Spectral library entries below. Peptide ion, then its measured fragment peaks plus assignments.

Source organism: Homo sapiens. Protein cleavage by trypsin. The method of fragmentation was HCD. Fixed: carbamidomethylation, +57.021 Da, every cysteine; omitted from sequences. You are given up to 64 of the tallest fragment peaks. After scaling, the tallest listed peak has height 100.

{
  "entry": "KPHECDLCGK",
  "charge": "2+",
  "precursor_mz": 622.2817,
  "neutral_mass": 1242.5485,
  "peakList": [[1018.401, 50, "y8"], [921.476, 10], [882.372, 13], [881.346, 21, "y7"], [823.829, 17], [767.315, 14, "b6"], [752.302, 18, "y6"], [750.893, 96], [590.338, 37], [590.003, 60], [573.334, 54], [558.236, 39, "y9²⁺"], [547.303, 13], [509.709, 100, "y8²⁺"], [501.602, 18], [501.268, 42], [500.932, 64], [488.775, 22], [477.249, 17, "y4"], [432.716, 10], [386.212, 10], [364.168, 16, "y3"], [345.205, 14, "b3-H2O"], [267.063, 57], [249.052, 47], [226.156, 40, "b2"], [217.081, 11], [209.130, 17, "b2-NH3"], [204.135, 21, "y2"], [189.087, 23], [182.426, 9], [176.352, 10], [157.692, 9], [147.113, 16, "y1"], [135.059, 10], [129.103, 71, "y1-H2O"], [110.072, 56, "H immonium"], [102.055, 13, "E immonium"], [91.555, 8]]
}
Confidence in the match: 99%

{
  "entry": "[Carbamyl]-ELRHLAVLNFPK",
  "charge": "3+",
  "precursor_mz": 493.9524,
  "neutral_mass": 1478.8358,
  "peakList": [[1089.591, 4], [906.401, 5], [862.472, 6], [825.101, 3], [788.465, 33, "y7"], [772.866, 4], [763.418, 21, "b6"], [730.356, 4], [717.429, 46, "y6"], [692.378, 11, "b5"], [691.328, 12], [654.399, 5, "y11²⁺"], [618.365, 33, "y5"], [614.351, 4], [579.300, 91, "b4"], [562.287, 4], [545.313, 21, "b9²⁺"], [541.997, 4], [536.296, 6], [518.290, 4], [505.278, 16, "y4"], [488.774, 4], [488.296, 4, "b8²⁺"], [486.246, 3], [476.249, 6], [459.224, 5], [442.236, 22, "b3"], [431.749, 18, "b7²⁺"], [417.746, 3], [399.234, 6], [391.233, 12, "y3"], [382.215, 42, "b6²⁺"], [368.718, 4], [360.712, 6], [346.697, 19, "b5²⁺"], [332.699, 4], [327.201, 6, "internal VLN"], [307.143, 4], [290.154, 20, "b4²⁺"], [267.150, 15], [262.118, 3, "internal NF"], [258.145, 4, "a2"], [244.165, 48, "y2"], [228.134, 6, "internal LN"], [226.155, 14, "y2-H2O"], [185.164, 4], [185.129, 13, "internal LA"], [183.115, 4], [175.120, 5], [173.056, 4, "b1"], [171.113, 4, "internal AV"], [157.134, 11, "internal LA-CO"], [157.098, 11], [147.113, 17, "y1"], [145.061, 4, "a1"], [143.118, 5, "internal AV-CO"], [140.144, 5], [136.076, 6], [130.086, 5, "y1-NH3"], [129.103, 25, "y1-H2O"], [120.081, 100, "F immonium"], [110.071, 37, "H immonium"], [103.054, 4], [102.055, 7, "E immonium"]]
}
Confidence in the match: 99%

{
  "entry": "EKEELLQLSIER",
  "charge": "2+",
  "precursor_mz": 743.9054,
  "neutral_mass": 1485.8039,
  "peakList": [[1229.667, 81, "y10"], [1100.627, 46, "y9"], [1070.499, 16], [971.586, 53, "y8"], [858.498, 100, "y7"], [735.404, 18, "p-H2O²⁺ iso1"], [734.899, 16, "p-H2O²⁺"], [728.386, 23, "y6-NH3"], [679.379, 13, "y11²⁺"], [652.163, 24], [618.353, 14], [617.360, 25, "y5"], [600.277, 15], [547.928, 14], [504.276, 62, "y4"], [498.218, 18, "b4-H2O"], [480.203, 15], [433.330, 23], [433.280, 19], [361.023, 18], [360.022, 13], [353.217, 16], [353.057, 11], [351.164, 50], [341.018, 13], [339.247, 12], [312.011, 12], [301.057, 29], [299.061, 20], [240.133, 63, "b2-H2O"], [226.073, 12], [222.123, 13], [215.069, 11], [203.417, 9], [175.118, 25, "y1"], [133.086, 11], [129.102, 58], [121.028, 99]]
}
Confidence in the match: 99%

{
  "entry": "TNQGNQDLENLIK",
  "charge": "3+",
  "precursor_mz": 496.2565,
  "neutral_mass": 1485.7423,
  "peakList": [[844.483, 33, "y7"], [795.386, 9], [758.313, 15, "b7"], [741.281, 17, "b7-NH3"], [729.455, 65, "y6"], [724.256, 14], [707.236, 11], [616.370, 100, "y5"], [599.356, 11], [598.361, 33, "y5-H2O"], [585.292, 11], [532.250, 16], [526.192, 10], [525.210, 10], [515.223, 19, "b5"], [509.168, 12], [498.199, 23, "b5-NH3"], [492.140, 10], [487.326, 51, "y4"], [481.173, 18], [477.827, 32], [470.264, 15, "internal LENL"], [459.815, 36], [453.175, 9], [442.803, 11], [442.272, 13], [441.806, 24], [436.149, 9], [401.180, 19, "b4"], [384.153, 31, "b4-NH3"], [373.283, 14, "y3"], [367.128, 10], [366.144, 11], [357.179, 64, "internal QDL"], [344.158, 18, "b3"], [341.221, 17, "internal NLI"], [339.169, 28], [327.132, 11, "b3-NH3"], [324.084, 17], [323.101, 11], [311.174, 17], [300.131, 21, "internal NQG"], [294.147, 11], [283.105, 21], [282.120, 10], [260.198, 42, "y2"], [252.100, 12], [244.094, 33, "internal QD"], [243.135, 11, "internal LE"], [242.188, 9, "y2-H2O"], [228.135, 15, "internal NL"], [227.067, 14], [226.084, 48], [216.100, 53, "b2"], [201.125, 14], [200.141, 15, "internal NL-CO"], [199.073, 21, "b2-NH3"], [198.088, 12, "b2-H2O"], [181.061, 19], [172.073, 9, "internal GN"], [147.114, 57, "y1"], [130.087, 48, "y1-NH3"], [129.103, 30, "y1-H2O"], [129.067, 15]]
}
Confidence in the match: 99%

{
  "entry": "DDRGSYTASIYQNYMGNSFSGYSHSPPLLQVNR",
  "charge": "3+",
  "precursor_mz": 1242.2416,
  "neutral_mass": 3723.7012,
  "peakList": [[1765.749, 5, "b15"], [1605.720, 4], [1554.801, 4, "y14"], [1471.648, 4, "b13"], [1467.773, 5, "y13"], [1430.683, 7], [1395.081, 29, "b25²⁺"], [1386.573, 11, "b25-NH3²⁺"], [1386.073, 5, "b25-H2O²⁺"], [1373.577, 4], [1372.572, 4], [1357.606, 7, "b12"], [1352.066, 15, "b24²⁺ iso1"], [1351.565, 8, "b24²⁺"], [1343.061, 11, "b24-NH3²⁺"], [1342.552, 5, "b24-H2O²⁺"], [1337.568, 5], [1330.624, 13, "y23²⁺ iso1"], [1330.121, 7, "y23²⁺"], [1291.619, 4], [1253.593, 20], [1253.256, 6], [1249.094, 6], [1248.251, 4], [1247.687, 9, "y11"], [1236.572, 65, "p-NH3³⁺"], [1236.237, 23, "p-H2O³⁺"], [1230.559, 8], [1229.544, 7, "b11"], [1222.576, 4], [1203.900, 16, "y32³⁺"], [1185.062, 8, "y21²⁺ iso1"], [1184.561, 5, "y21²⁺"], [1165.892, 15, "y31³⁺ iso1"], [1165.556, 5, "y31³⁺"], [1160.654, 9, "y10"], [1128.038, 7], [1066.480, 18, "b10"], [1046.008, 6, "y19²⁺"], [1038.490, 4, "a10"], [1023.596, 36, "y9"], [980.991, 9, "y18²⁺ iso1"], [980.488, 6, "y18²⁺"], [953.397, 5, "b9"], [936.564, 100, "y8"], [895.457, 5, "y16²⁺ iso1"], [894.956, 4, "y16²⁺"], [866.364, 9, "b8"], [839.510, 8, "y7"], [777.907, 6, "y14²⁺"], [734.390, 5, "y13²⁺"], [629.373, 8, "y5"], [624.347, 5, "y11²⁺"], [580.830, 8, "y10²⁺"], [516.289, 9, "y4"], [468.784, 8, "y8²⁺"], [389.182, 6], [388.230, 6, "y3"], [289.162, 5, "y2"], [225.098, 5, "internal SH"], [212.510, 6], [185.165, 6], [175.119, 6, "y1"], [136.076, 5, "Y immonium"]]
}
Confidence in the match: 99%